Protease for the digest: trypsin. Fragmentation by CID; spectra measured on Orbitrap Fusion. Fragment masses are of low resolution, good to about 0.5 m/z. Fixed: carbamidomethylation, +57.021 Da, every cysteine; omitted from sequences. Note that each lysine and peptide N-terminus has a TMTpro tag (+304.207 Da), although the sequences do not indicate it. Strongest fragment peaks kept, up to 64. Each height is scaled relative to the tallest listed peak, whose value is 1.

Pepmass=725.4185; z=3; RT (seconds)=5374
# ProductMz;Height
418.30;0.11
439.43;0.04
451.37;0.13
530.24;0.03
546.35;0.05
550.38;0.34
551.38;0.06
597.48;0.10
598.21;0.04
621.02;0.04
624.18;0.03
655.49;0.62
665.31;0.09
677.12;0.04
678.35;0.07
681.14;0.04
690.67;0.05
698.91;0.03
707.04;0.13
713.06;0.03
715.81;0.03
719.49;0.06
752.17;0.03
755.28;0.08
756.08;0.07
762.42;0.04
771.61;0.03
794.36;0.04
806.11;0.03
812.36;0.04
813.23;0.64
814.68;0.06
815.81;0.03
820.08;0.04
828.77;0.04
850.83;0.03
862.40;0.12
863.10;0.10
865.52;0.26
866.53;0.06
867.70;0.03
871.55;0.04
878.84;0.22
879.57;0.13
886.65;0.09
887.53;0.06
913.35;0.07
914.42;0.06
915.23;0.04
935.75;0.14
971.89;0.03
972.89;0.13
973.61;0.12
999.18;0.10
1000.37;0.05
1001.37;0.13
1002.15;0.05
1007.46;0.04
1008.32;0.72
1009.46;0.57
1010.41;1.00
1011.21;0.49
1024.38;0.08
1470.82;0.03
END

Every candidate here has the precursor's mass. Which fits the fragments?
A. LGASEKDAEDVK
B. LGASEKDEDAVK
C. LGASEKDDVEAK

Option A, LGASEKDAEDVK. The number of matched b and y ions is 19 for A, 17 for B and 14 for C.

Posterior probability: 99%
Marked peaks:
m/z 418.30: b1
m/z 451.37: y1
m/z 546.35: b3
m/z 550.38: y2
m/z 551.38: y2 isotope
m/z 655.49: b7 2+
m/z 665.31: y3
m/z 707.04: y7 2+
m/z 755.28: b9 2+
m/z 762.42: b5
m/z 771.61: y8 2+
m/z 794.36: y4
m/z 813.23: b10 2+
m/z 862.40: b11 2+
m/z 865.52: y5
m/z 866.53: y5 isotope
m/z 878.84: y11 2+